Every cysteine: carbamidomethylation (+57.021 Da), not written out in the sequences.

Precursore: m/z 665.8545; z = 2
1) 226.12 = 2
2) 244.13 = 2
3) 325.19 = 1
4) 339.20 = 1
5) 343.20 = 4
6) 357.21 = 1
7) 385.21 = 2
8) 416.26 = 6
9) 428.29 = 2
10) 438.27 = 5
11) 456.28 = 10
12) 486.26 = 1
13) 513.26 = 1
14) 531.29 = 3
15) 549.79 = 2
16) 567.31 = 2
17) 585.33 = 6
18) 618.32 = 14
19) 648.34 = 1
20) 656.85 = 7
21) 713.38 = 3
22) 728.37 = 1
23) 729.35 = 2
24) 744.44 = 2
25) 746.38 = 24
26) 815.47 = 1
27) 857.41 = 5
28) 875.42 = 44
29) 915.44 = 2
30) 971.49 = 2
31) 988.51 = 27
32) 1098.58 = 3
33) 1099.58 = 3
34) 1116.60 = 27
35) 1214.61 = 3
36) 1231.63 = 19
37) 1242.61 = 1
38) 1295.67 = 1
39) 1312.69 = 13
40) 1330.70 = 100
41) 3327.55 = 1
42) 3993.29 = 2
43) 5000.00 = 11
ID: VDKLEQSDQLR
Conf.: firm, 99%
PTMs: none
Chemical formula: C55H95N17O21
Calculated monoisotopic mass: 1329.6888 Da
Precursor mass error: +4.2 ppm
Explained intensity: 88%
Cleavages seen: 8 of 10
Order not fixed by the main ion series: Q9-R11
Explained peaks:
1) 226.12 = 2 <?>
2) 244.13 = 2 <int. DK>
3) 325.19 = 1 <b3-H2O>
4) 339.20 = 1 <?>
5) 343.20 = 4 <b3>
6) 357.21 = 1 <int. DKL>
7) 385.21 = 2 <?>
8) 416.26 = 6 <y3>
9) 428.29 = 2 <a4>
10) 438.27 = 5 <b4-H2O>
11) 456.28 = 10 <b4>
12) 486.26 = 1 <int. DKLE>
13) 513.26 = 1 <?>
14) 531.29 = 3 <y4>
15) 549.79 = 2 <?>
16) 567.31 = 2 <b5-H2O>
17) 585.33 = 6 <b5>
18) 618.32 = 14 <y5>
19) 648.34 = 1 <?>
20) 656.85 = 7 <p-H2O++>
21) 713.38 = 3 <b6>
22) 728.37 = 1 <y6-H2O>
23) 729.35 = 2 <y6-NH3>
24) 744.44 = 2 <?>
25) 746.38 = 24 <y6>
26) 815.47 = 1 <?>
27) 857.41 = 5 <y7-H2O>
28) 875.42 = 44 <y7>
29) 915.44 = 2 <b8>
30) 971.49 = 2 <y8-NH3>
31) 988.51 = 27 <y8>
32) 1098.58 = 3 <?>
33) 1099.58 = 3 <y9-NH3>
34) 1116.60 = 27 <y9>
35) 1214.61 = 3 <y10-NH3>
36) 1231.63 = 19 <y10>
37) 1242.61 = 1 <?>
38) 1295.67 = 1 <?>
39) 1312.69 = 13 <?>
40) 1330.70 = 100 <p>
41) 3327.55 = 1 <?>
42) 3993.29 = 2 <?>
43) 5000.00 = 11 <?>

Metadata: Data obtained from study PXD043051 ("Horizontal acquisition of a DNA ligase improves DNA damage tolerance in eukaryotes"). Species: Adineta vaga. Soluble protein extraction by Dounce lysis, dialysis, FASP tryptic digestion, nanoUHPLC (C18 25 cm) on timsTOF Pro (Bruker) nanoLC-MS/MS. Conditions of this sample: material: whole animal soluble protein extract. The digesting enzyme was trypsin. The spectra were recorded on timsTOF Pro.